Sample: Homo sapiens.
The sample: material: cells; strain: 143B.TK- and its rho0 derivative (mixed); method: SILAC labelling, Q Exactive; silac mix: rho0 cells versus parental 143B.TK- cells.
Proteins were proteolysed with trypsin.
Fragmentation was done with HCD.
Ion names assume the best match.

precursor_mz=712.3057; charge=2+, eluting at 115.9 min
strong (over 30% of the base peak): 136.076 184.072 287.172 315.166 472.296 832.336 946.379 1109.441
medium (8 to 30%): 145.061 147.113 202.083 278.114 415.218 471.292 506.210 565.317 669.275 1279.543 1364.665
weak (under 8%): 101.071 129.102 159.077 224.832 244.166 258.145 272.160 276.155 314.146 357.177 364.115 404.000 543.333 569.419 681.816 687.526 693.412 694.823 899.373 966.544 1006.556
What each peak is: 147.113 is y1 +K | 276.155 is y2 +E | 506.210 is y4 +DD | 669.275 is y5 +Y | 832.336 is y6 +Y | 946.379 is y7 +N | 1109.441 is y8 +Y | 1279.543 is y10 +GL | 145.061 is b1 +[+43.0058]-T | 202.083 is b2 +G | 315.166 is b3 +L | 129.102 is y1-H2O | 258.145 is y2-H2O | 184.072 is b2-H2O | 287.172 is a3 | 278.114 is internal YN | 136.076 is Y immonium
Shortlist:
#1 [+43.0058]-TGLYNYYDDEK 99%
Mods: carbamylation on the N-terminus | Formula: C63H86N14O24 | Cleavages seen: 9 of 10 | Measured neutral mass: 1422.597 Da